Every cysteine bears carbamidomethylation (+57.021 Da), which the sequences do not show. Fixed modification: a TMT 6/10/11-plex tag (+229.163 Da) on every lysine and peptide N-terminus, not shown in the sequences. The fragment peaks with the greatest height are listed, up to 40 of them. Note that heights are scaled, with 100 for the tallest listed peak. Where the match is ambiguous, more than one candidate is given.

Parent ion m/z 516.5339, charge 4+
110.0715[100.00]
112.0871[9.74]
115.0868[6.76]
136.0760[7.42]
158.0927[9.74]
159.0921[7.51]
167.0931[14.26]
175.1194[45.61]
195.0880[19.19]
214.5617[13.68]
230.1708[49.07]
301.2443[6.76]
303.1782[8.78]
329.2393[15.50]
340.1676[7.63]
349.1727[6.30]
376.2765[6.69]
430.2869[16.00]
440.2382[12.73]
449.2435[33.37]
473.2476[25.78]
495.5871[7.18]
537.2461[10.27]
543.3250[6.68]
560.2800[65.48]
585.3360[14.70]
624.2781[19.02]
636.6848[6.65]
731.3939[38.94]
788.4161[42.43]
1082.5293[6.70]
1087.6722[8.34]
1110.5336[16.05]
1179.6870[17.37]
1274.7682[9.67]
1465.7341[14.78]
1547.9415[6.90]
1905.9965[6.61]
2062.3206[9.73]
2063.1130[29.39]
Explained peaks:
y1 175.1194
y5 585.3360
y10 1179.6870
b7 1110.5336
y1-17 158.0927
precursor 2063.1130
H immonium 110.0715
R-17 immonium 112.0871
cleaved tag 230.1708
Sequences that fit: {"CNSHRPELVRPALER": "probable, 90%"}
Molecular formula: C84[13C]4H148N29[15N]O25S
Precursor mass error: +0.4 ppm
Intensity explained: 38%
Backbone bonds with an ion: 4 of 14
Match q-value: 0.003

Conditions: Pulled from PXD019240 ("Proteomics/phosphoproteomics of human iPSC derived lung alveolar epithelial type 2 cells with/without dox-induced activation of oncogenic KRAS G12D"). The analysed material came from Homo sapiens. Experimental condition: strain: iPSC line with NKX2-1 GFP and SFTPC tdTomato reporters; material: iPSC-derived alveolar epithelial type 2 cells; genotype: doxycycline-inducible KRAS G12D in AAVS1; extract: whole proteome; tmt mix: doxycycline vs vehicle. Peptides were produced with trypsin as the protease. Spectrometer: Q Exactive HF-X. Peaks come from MaxQuant's processed lists, in which most multiply charged fragments are given as 1+.